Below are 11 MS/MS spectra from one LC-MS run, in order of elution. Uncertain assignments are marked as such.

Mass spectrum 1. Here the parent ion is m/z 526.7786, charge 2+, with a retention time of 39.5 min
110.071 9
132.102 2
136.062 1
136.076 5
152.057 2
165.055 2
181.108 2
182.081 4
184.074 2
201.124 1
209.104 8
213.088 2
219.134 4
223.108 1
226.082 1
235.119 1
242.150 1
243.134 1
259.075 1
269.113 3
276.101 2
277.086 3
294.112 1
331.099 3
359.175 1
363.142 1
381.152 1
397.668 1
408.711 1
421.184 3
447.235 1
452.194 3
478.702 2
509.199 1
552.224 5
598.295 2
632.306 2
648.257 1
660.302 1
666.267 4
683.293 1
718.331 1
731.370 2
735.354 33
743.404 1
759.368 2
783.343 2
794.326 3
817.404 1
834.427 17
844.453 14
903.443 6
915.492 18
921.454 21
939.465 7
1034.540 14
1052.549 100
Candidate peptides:
  HATRGPDVSL - confident, 99%
Calculated mass: 1051.5411 Da | Matched intensity: 72% | Bond coverage: 6 of 9 | Organism: Homo sapiens | Residues the ladder does not order: R4-D7
Peak labels:
110.071 9 immonium H
132.102 2 y1
136.062 1 ?
136.076 5 ?
152.057 2 ?
165.055 2 ?
181.108 2 a2
182.081 4 ?
184.074 2 ?
201.124 1 y2-H2O
209.104 8 b2
213.088 2 internal PD
219.134 4 y2
223.108 1 ?
226.082 1 ?
235.119 1 ?
242.150 1 ?
243.134 1 ?
259.075 1 ?
269.113 3 ?
276.101 2 ?
277.086 3 ?
294.112 1 ?
331.099 3 ?
359.175 1 b7-H2O++
363.142 1 ?
381.152 1 ?
397.668 1 ?
408.711 1 b8-H2O++
421.184 3 ?
447.235 1 ?
452.194 3 ?
478.702 2 ?
509.199 1 ?
552.224 5 ?
598.295 2 ?
632.306 2 ?
648.257 1 ?
660.302 1 ?
666.267 4 ?
683.293 1 ?
718.331 1 b7-NH3
731.370 2 ?
735.354 33 b7
743.404 1 y7
759.368 2 ?
783.343 2 ?
794.326 3 ?
817.404 1 b8-NH3
834.427 17 b8
844.453 14 y8
903.443 6 b9-H2O
915.492 18 y9
921.454 21 b9
939.465 7 ?
1034.540 14 ?
1052.549 100 p
Further peaks fit a co-eluting peptide: HPDAMNQQL [z=2] - 235.119 b2; 421.184 b4; 552.224 b5; 666.267 b6; 794.326 b7

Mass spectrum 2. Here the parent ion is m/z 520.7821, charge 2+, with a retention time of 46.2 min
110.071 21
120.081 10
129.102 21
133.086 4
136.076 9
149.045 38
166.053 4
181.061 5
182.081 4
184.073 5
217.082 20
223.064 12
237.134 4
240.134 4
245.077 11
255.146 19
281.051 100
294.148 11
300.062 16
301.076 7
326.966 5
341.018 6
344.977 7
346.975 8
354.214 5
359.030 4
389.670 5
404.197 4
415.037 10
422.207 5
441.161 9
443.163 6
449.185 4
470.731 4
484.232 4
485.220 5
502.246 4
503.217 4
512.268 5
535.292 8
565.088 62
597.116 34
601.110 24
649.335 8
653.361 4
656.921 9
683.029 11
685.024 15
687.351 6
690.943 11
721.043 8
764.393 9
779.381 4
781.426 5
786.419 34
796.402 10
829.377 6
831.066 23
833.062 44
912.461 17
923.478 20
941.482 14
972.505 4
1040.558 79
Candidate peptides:
  KMQEGIVHV - confident, 99%
Calculated mass: 1039.5485 Da | Matched intensity: 25% | Bond coverage: 6 of 8 | Organism: Homo sapiens | Residues the ladder does not order: E4-I6
Peak labels:
110.071 21 immonium H
120.081 10 ?
129.102 21 ?
133.086 4 ?
136.076 9 ?
149.045 38 ?
166.053 4 ?
181.061 5 ?
182.081 4 ?
184.073 5 ?
217.082 20 ?
223.064 12 ?
237.134 4 y2-H2O
240.134 4 ?
245.077 11 ?
255.146 19 y2
281.051 100 ?
294.148 11 ?
300.062 16 ?
301.076 7 ?
326.966 5 ?
341.018 6 ?
344.977 7 ?
346.975 8 ?
354.214 5 y3
359.030 4 ?
389.670 5 ?
404.197 4 ?
415.037 10 ?
422.207 5 ?
441.161 9 ?
443.163 6 ?
449.185 4 ?
470.731 4 ?
484.232 4 ?
485.220 5 ?
502.246 4 ?
503.217 4 ?
512.268 5 p-NH3++
535.292 8 ?
565.088 62 ?
597.116 34 ?
601.110 24 ?
649.335 8 ?
653.361 4 y6
656.921 9 ?
683.029 11 ?
685.024 15 ?
687.351 6 b6
690.943 11 ?
721.043 8 ?
764.393 9 y7-NH3
779.381 4 ?
781.426 5 y7
786.419 34 b7
796.402 10 ?
829.377 6 ?
831.066 23 ?
833.062 44 ?
912.461 17 y8
923.478 20 b8
941.482 14 ?
972.505 4 ?
1040.558 79 p
Further peaks fit a co-eluting peptide: DEFNLQKM[Oxidation] [z=2] - 166.053 y1; 245.077 b2; 294.148 y2; 422.207 y3; 535.292 y4; 649.335 y5; 796.402 y6

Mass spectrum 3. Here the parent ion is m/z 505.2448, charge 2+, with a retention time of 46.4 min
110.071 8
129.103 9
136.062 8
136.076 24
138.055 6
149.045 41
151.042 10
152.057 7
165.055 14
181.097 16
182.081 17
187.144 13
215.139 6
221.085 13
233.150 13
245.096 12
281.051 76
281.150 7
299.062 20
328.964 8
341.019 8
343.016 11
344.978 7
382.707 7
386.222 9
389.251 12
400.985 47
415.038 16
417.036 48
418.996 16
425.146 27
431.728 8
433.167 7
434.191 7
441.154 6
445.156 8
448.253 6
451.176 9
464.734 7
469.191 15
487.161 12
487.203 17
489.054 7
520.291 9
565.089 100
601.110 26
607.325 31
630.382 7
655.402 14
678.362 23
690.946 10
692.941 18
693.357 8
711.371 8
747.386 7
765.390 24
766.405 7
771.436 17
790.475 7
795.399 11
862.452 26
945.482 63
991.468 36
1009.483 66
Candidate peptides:
  M[Oxidation]PSASMTRL - fairly confident, 90%
Calculated mass: 1008.4732 Da | Matched intensity: 20% | Bond coverage: 6 of 8 | Organism: Homo sapiens | Residues the ladder does not order: T7-L9
Peak labels:
110.071 8 ?
129.103 9 ?
136.062 8 ?
136.076 24 ?
138.055 6 ?
149.045 41 ?
151.042 10 ?
152.057 7 ?
165.055 14 ?
181.097 16 b2-CH4SO
182.081 17 ?
187.144 13 ?
215.139 6 ?
221.085 13 ?
233.150 13 ?
245.096 12 b2
281.051 76 ?
281.150 7 ?
299.062 20 ?
328.964 8 ?
341.019 8 ?
343.016 11 ?
344.978 7 ?
382.707 7 ?
386.222 9 ?
389.251 12 y3
400.985 47 ?
415.038 16 ?
417.036 48 ?
418.996 16 ?
425.146 27 ?
431.728 8 y8++
433.167 7 ?
434.191 7 ?
441.154 6 ?
445.156 8 ?
448.253 6 ?
451.176 9 ?
464.734 7 ?
469.191 15 ?
487.161 12 ?
487.203 17 ?
489.054 7 ?
520.291 9 y4
565.089 100 ?
601.110 26 ?
607.325 31 y5
630.382 7 ?
655.402 14 ?
678.362 23 y6
690.946 10 ?
692.941 18 ?
693.357 8 ?
711.371 8 ?
747.386 7 y7-H2O
765.390 24 y7
766.405 7 ?
771.436 17 ?
790.475 7 ?
795.399 11 ?
862.452 26 y8
945.482 63 ?
991.468 36 ?
1009.483 66 p

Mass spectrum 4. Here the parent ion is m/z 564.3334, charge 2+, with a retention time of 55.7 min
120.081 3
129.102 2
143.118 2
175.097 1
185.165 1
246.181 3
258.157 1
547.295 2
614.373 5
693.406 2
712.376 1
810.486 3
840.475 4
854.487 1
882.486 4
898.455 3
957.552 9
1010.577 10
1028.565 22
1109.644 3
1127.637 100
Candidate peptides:
  GLFGKELHKV - fairly confident, 90%
Calculated mass: 1126.6499 Da | Matched intensity: 19% | Bond coverage: 4 of 9 | Residues the ladder does not order: G1-L2, G4-H8
Peak labels:
120.081 3 immonium F
129.102 2 ?
143.118 2 a2
175.097 1 ?
185.165 1 ?
246.181 3 y2
258.157 1 ?
547.295 2 ?
614.373 5 ?
693.406 2 ?
712.376 1 ?
810.486 3 y7
840.475 4 ?
854.487 1 a8
882.486 4 b8
898.455 3 ?
957.552 9 y8
1010.577 10 b9
1028.565 22 ?
1109.644 3 ?
1127.637 100 ?

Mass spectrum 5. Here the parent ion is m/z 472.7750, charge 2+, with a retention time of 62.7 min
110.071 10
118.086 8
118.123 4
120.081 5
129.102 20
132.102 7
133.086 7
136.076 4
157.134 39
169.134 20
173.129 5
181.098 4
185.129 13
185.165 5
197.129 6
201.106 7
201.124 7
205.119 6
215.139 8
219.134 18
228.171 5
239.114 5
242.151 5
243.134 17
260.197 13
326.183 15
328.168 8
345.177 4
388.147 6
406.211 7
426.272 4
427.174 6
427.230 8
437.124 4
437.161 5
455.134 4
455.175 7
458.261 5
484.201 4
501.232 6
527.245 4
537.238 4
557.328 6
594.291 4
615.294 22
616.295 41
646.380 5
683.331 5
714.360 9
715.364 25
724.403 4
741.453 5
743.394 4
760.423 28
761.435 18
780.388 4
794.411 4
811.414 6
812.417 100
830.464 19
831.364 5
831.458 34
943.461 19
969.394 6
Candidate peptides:
  LANSDALKL - confident, 99%
Calculated mass: 943.5338 Da | Matched intensity: 22% | Bond coverage: 6 of 8 | Residues the ladder does not order: S4-D5, A6-L7
Peak labels:
110.071 10 ?
118.086 8 ?
118.123 4 ?
120.081 5 ?
129.102 20 ?
132.102 7 y1
133.086 7 ?
136.076 4 ?
157.134 39 a2
169.134 20 ?
173.129 5 ?
181.098 4 ?
185.129 13 b2
185.165 5 ?
197.129 6 ?
201.106 7 ?
201.124 7 ?
205.119 6 ?
215.139 8 ?
219.134 18 ?
228.171 5 ?
239.114 5 ?
242.151 5 ?
243.134 17 ?
260.197 13 y2
326.183 15 ?
328.168 8 ?
345.177 4 ?
388.147 6 internal ANSD
406.211 7 ?
426.272 4 ?
427.174 6 ?
427.230 8 ?
437.124 4 ?
437.161 5 ?
455.134 4 ?
455.175 7 ?
458.261 5 ?
484.201 4 b5-NH3
501.232 6 b5
527.245 4 ?
537.238 4 ?
557.328 6 ?
594.291 4 ?
615.294 22 ?
616.295 41 ?
646.380 5 y6
683.331 5 ?
714.360 9 ?
715.364 25 ?
724.403 4 ?
741.453 5 ?
743.394 4 y7-NH3
760.423 28 y7
761.435 18 ?
780.388 4 ?
794.411 4 ?
811.414 6 ?
812.417 100 ?
830.464 19 ?
831.364 5 ?
831.458 34 y8
943.461 19 ?
969.394 6 ?
Further peaks fit a co-eluting peptide: MPVGMTHGL [z=2] - 326.183 y3; 328.168 b3; 427.230 y4; 615.294 y6; 714.360 y7; 811.414 y8

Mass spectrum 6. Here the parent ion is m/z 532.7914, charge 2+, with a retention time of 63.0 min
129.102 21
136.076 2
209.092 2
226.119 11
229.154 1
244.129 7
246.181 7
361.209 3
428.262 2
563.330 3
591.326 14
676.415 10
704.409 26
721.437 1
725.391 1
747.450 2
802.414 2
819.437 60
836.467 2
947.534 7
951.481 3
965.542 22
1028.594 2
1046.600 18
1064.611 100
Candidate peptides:
  RLASYLENV - fairly confident, 90%
Calculated mass: 1063.5662 Da | Matched intensity: 17% | Bond coverage: 3 of 8 | Organism: Homo sapiens | Residues the ladder does not order: R1-S4, E7-V9
Peak labels:
129.102 21 ?
136.076 2 immonium Y
209.092 2 ?
226.119 11 ?
229.154 1 ?
244.129 7 ?
246.181 7 ?
361.209 3 ?
428.262 2 b4
563.330 3 a5
591.326 14 b5
676.415 10 a6
704.409 26 b6
721.437 1 ?
725.391 1 ?
747.450 2 ?
802.414 2 ?
819.437 60 ?
836.467 2 ?
947.534 7 ?
951.481 3 ?
965.542 22 ?
1028.594 2 ?
1046.600 18 ?
1064.611 100 ?

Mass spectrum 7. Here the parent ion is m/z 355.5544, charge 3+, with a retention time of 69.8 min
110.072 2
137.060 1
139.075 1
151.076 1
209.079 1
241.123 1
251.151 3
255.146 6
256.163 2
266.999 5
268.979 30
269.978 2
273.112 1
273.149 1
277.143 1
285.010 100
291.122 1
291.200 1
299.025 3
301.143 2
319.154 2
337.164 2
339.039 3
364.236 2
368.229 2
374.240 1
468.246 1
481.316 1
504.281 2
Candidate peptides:
  VVGNITLLHV - tentative, 55%
  KLDQVIIHV - doubtful, 30%
Peak labels, taking the likeliest candidate:
110.072 2 immonium H
137.060 1 ?
139.075 1 ?
151.076 1 ?
209.079 1 ?
241.123 1 ?
251.151 3 ?
255.146 6 y2
256.163 2 b3
266.999 5 ?
268.979 30 ?
269.978 2 ?
273.112 1 ?
273.149 1 ?
277.143 1 ?
285.010 100 ?
291.122 1 ?
291.200 1 ?
299.025 3 ?
301.143 2 ?
319.154 2 ?
337.164 2 ?
339.039 3 ?
364.236 2 ?
368.229 2 y3
374.240 1 ?
468.246 1 ?
481.316 1 y4
504.281 2 ?

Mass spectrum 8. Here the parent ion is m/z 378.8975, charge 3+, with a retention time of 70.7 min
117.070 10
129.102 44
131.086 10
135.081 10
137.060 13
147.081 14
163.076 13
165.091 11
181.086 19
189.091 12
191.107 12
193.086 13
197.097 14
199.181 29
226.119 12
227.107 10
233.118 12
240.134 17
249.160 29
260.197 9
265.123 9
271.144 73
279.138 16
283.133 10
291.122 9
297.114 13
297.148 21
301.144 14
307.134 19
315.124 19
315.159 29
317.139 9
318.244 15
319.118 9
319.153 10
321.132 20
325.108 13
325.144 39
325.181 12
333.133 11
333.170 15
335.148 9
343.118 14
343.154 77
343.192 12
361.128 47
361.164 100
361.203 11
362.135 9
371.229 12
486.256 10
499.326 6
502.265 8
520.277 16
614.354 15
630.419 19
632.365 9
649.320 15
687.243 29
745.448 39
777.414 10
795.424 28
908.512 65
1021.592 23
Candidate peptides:
  ILYDKLEKI - confident, 99%
Calculated mass: 1133.6696 Da | Matched intensity: 15% | Bond coverage: 5 of 8 | Organism: Homo sapiens | Residues the ladder does not order: K5-E7, K8-I9
Peak labels:
117.070 10 ?
129.102 44 ?
131.086 10 ?
135.081 10 ?
137.060 13 ?
147.081 14 ?
163.076 13 ?
165.091 11 ?
181.086 19 ?
189.091 12 ?
191.107 12 ?
193.086 13 ?
197.097 14 ?
199.181 29 a2
226.119 12 ?
227.107 10 ?
233.118 12 ?
240.134 17 ?
249.160 29 ?
260.197 9 y2
265.123 9 ?
271.144 73 ?
279.138 16 ?
283.133 10 ?
291.122 9 ?
297.114 13 ?
297.148 21 ?
301.144 14 ?
307.134 19 ?
315.124 19 ?
315.159 29 ?
317.139 9 ?
318.244 15 ?
319.118 9 ?
319.153 10 ?
321.132 20 ?
325.108 13 ?
325.144 39 ?
325.181 12 ?
333.133 11 ?
333.170 15 ?
335.148 9 ?
343.118 14 ?
343.154 77 ?
343.192 12 ?
361.128 47 ?
361.164 100 ?
361.203 11 ?
362.135 9 ?
371.229 12 y3-H2O
486.256 10 ?
499.326 6 ?
502.265 8 ?
520.277 16 ?
614.354 15 ?
630.419 19 y5
632.365 9 ?
649.320 15 ?
687.243 29 ?
745.448 39 y6
777.414 10 ?
795.424 28 ?
908.512 65 y7
1021.592 23 y8

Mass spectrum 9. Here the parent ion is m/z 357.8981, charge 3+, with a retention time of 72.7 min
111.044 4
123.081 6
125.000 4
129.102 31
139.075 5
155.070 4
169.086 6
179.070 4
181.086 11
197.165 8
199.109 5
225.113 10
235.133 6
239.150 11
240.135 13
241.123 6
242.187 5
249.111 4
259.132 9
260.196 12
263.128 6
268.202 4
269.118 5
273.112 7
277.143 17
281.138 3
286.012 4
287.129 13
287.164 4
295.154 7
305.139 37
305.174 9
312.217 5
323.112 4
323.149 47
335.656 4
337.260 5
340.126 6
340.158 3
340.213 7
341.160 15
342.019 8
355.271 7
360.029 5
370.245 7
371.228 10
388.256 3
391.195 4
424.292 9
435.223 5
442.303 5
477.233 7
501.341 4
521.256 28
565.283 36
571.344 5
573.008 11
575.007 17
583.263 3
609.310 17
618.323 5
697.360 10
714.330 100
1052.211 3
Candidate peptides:
  KLISELQKL - fairly confident, 90%
Calculated mass: 1070.6699 Da | Matched intensity: 11% | Bond coverage: 6 of 8 | Organism: Homo sapiens | Residues the ladder does not order: K1-L2, K8-L9
Peak labels:
111.044 4 ?
123.081 6 ?
125.000 4 ?
129.102 31 ?
139.075 5 ?
155.070 4 ?
169.086 6 ?
179.070 4 ?
181.086 11 ?
197.165 8 ?
199.109 5 ?
225.113 10 ?
235.133 6 ?
239.150 11 ?
240.135 13 ?
241.123 6 ?
242.187 5 b2
249.111 4 ?
259.132 9 ?
260.196 12 y2
263.128 6 ?
268.202 4 ?
269.118 5 ?
273.112 7 ?
277.143 17 ?
281.138 3 ?
286.012 4 ?
287.129 13 ?
287.164 4 ?
295.154 7 ?
305.139 37 ?
305.174 9 ?
312.217 5 ?
323.112 4 ?
323.149 47 ?
335.656 4 ?
337.260 5 b3-H2O
340.126 6 ?
340.158 3 ?
340.213 7 ?
341.160 15 ?
342.019 8 ?
355.271 7 b3
360.029 5 ?
370.245 7 y3-H2O
371.228 10 y3-NH3
388.256 3 y3
391.195 4 ?
424.292 9 b4-H2O
435.223 5 ?
442.303 5 b4
477.233 7 ?
501.341 4 y4
521.256 28 ?
565.283 36 ?
571.344 5 b5
573.008 11 ?
575.007 17 ?
583.263 3 ?
609.310 17 ?
618.323 5 ?
697.360 10 ?
714.330 100 ?
1052.211 3 ?

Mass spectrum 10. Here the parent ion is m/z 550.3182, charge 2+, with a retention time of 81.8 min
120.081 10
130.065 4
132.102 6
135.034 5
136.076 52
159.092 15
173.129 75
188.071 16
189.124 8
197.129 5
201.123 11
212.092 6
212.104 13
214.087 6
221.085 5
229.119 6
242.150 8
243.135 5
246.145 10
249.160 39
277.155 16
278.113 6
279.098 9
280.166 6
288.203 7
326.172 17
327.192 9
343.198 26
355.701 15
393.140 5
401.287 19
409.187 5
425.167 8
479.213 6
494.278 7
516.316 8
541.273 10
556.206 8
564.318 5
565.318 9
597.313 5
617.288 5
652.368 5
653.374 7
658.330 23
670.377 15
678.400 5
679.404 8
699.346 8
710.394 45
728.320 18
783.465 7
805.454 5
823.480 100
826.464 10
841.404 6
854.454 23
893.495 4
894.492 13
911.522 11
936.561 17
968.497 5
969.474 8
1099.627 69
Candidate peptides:
  YLLGHDIRI - confident, 99%
Calculated mass: 1098.6186 Da | Matched intensity: 45% | Bond coverage: 8 of 8 | Organism: Homo sapiens | Residues the ladder does not order: none
Peak labels:
120.081 10 ?
130.065 4 ?
132.102 6 y1
135.034 5 ?
136.076 52 immonium Y
159.092 15 ?
173.129 75 ?
188.071 16 ?
189.124 8 ?
197.129 5 ?
201.123 11 ?
212.092 6 ?
212.104 13 ?
214.087 6 ?
221.085 5 ?
229.119 6 ?
242.150 8 ?
243.135 5 ?
246.145 10 ?
249.160 39 a2
277.155 16 b2
278.113 6 ?
279.098 9 ?
280.166 6 ?
288.203 7 y2
326.172 17 ?
327.192 9 y5++
343.198 26 ?
355.701 15 y6++
393.140 5 ?
401.287 19 y3
409.187 5 ?
425.167 8 ?
479.213 6 ?
494.278 7 ?
516.316 8 y4
541.273 10 ?
556.206 8 ?
564.318 5 ?
565.318 9 ?
597.313 5 ?
617.288 5 ?
652.368 5 ?
653.374 7 y5
658.330 23 ?
670.377 15 ?
678.400 5 ?
679.404 8 ?
699.346 8 b6
710.394 45 y6
728.320 18 ?
783.465 7 ?
805.454 5 ?
823.480 100 y7
826.464 10 ?
841.404 6 ?
854.454 23 ?
893.495 4 ?
894.492 13 ?
911.522 11 ?
936.561 17 y8
968.497 5 ?
969.474 8 ?
1099.627 69 p

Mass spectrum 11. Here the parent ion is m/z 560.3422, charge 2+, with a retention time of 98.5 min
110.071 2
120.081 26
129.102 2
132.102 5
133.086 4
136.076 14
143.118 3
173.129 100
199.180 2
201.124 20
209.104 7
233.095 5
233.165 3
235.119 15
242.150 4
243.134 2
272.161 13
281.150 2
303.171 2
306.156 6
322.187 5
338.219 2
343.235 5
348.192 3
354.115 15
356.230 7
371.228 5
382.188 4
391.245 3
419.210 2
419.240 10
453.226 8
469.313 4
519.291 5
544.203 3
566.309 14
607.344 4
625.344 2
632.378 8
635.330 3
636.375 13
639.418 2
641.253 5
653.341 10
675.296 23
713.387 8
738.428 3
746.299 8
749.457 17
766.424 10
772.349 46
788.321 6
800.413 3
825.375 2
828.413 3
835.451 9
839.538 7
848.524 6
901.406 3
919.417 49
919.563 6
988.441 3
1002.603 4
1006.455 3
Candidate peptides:
  SLAVLGGKLYV - confident, 99%
Calculated mass: 1118.6699 Da | Matched intensity: 36% | Bond coverage: 6 of 10 | Organism: Homo sapiens | Residues the ladder does not order: S1-L2, G6-L9
Peak labels:
110.071 2 ?
120.081 26 ?
129.102 2 ?
132.102 5 ?
133.086 4 ?
136.076 14 immonium Y
143.118 3 ?
173.129 100 a2
199.180 2 ?
201.124 20 b2
209.104 7 ?
233.095 5 ?
233.165 3 ?
235.119 15 ?
242.150 4 ?
243.134 2 ?
272.161 13 b3
281.150 2 y2
303.171 2 ?
306.156 6 ?
322.187 5 ?
338.219 2 ?
343.235 5 a4
348.192 3 ?
354.115 15 ?
356.230 7 internal LGGK
371.228 5 b4
382.188 4 ?
391.245 3 ?
419.210 2 ?
419.240 10 ?
453.226 8 ?
469.313 4 ?
519.291 5 ?
544.203 3 ?
566.309 14 ?
607.344 4 ?
625.344 2 ?
632.378 8 ?
635.330 3 ?
636.375 13 y6
639.418 2 ?
641.253 5 ?
653.341 10 ?
675.296 23 ?
713.387 8 ?
738.428 3 ?
746.299 8 ?
749.457 17 y7
766.424 10 ?
772.349 46 ?
788.321 6 ?
800.413 3 ?
825.375 2 ?
828.413 3 ?
835.451 9 ?
839.538 7 b9
848.524 6 y8
901.406 3 ?
919.417 49 ?
919.563 6 y9
988.441 3 ?
1002.603 4 b10
1006.455 3 ?

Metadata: In terms of species, the sample is from Homo sapiens. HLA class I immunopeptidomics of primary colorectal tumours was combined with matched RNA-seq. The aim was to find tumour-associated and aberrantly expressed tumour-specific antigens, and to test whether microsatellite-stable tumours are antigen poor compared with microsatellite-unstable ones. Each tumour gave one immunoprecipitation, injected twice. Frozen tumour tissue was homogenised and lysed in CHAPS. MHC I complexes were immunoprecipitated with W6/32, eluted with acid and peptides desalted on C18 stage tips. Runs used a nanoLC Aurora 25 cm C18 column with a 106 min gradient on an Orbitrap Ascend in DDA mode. Sample conditions: material: primary tumor tissue (rectum); clinical group: rectum adenocarcinoma; extract: HLA class I peptides (W6/32 immunoprecipitation). Peptides analyzed as is, no protease digest. For these measurements the instrument was Orbitrap Ascend.